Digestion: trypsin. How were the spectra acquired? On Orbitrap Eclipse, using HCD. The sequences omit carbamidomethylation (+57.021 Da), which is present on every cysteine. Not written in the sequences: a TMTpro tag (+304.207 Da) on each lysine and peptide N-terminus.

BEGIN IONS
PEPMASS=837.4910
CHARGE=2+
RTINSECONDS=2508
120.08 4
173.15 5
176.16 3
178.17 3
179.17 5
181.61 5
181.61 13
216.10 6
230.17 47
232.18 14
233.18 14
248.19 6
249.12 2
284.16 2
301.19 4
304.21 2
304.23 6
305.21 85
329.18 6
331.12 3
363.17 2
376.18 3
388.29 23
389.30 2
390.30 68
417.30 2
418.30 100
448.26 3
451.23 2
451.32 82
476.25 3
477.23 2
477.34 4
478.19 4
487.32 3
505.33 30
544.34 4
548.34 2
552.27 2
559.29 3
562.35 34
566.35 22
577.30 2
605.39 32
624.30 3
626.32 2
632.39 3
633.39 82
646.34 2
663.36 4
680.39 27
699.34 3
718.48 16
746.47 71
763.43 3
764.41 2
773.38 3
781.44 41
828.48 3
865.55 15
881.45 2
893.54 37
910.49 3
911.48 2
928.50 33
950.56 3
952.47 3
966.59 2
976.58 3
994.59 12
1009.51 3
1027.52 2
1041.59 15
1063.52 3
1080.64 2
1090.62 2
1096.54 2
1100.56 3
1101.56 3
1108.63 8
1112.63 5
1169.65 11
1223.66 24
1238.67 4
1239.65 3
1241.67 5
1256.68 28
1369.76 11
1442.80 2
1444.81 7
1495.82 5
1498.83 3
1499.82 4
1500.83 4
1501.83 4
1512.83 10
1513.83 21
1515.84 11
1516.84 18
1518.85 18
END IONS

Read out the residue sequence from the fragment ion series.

The precursor at m/z 837.4910 with charge 2+ has a neutral mass of 1672.967 Da.

y fragments, read from the C-terminus, starting with one water and one proton (19.018):
y1 451.32: +432.30 = K(+304.21)
y2 566.35: +115.03 = D
y3 680.39: +114.04 = N
y4 781.44: +101.05 = T
y5 928.50: +147.06 = F
y6 1041.59: +113.09 = L/I
y7 1112.63: +71.04 = A
y8 1169.65: +57.02 = G
y9 1256.68: +87.03 = S
Remainder from the last y ion to MH+: 417.29 = L/I with the terminal +304.21

b series, N-terminal residue first, counted from a proton (1.007):
b1 418.30: +417.29 = L/I with the terminal +304.21
b2 505.33: +87.03 = S
b3 562.35: +57.02 = G
b4 633.39: +71.04 = A
b5 746.47: +113.08 = L/I
b6 893.54: +147.07 = F
b7 994.59: +101.05 = T
b8 1108.63: +114.04 = N
b9 1223.66: +115.03 = D
Step from the last b ion to MH+ less water: 432.30 = K(+304.21)

Match = ISGALFTNDK, mass (calc.) = 1672.965 Da. Telling L from I takes more than these masses.

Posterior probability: 0.99
Peak identities: b1 at 418.30, intact tag at 305.21, y1 at 451.32, b4 at 633.39, b5 at 746.47, a1 at 390.30, y4 at 781.44, b6 at 893.54, b3 at 562.35, y5 at 928.50, a4 at 605.39, b2 at 505.33, y9 at 1256.68, y3 at 680.39, b9 at 1223.66, y2 at 566.35, a5 at 718.48, a6 at 865.55, y6 at 1041.59, b7 at 994.59, y8 at 1169.65, b8 at 1108.63, internal-SGAL at 329.18, internal-TN at 216.10, y7 at 1112.63, b3-H2O at 544.34, imm. F at 120.08, a2 at 477.34, y3-NH3 at 663.36, y9-H2O at 1238.67, internal-FTND at 478.19, b7-H2O at 976.58, y9-NH3 at 1239.65, y5-H2O at 910.49, precursor-H2O^2+ at 828.48, y4-H2O at 763.43, internal-LFTN at 476.25, internal-TND at 331.12, b2-H2O at 487.32, a7 at 966.59, internal-FTN at 363.17, internal-FT at 249.12, y2-H2O at 548.34, b8-H2O at 1090.62, y4-NH3 at 764.41, a8 at 1080.64, y5-NH3 at 911.48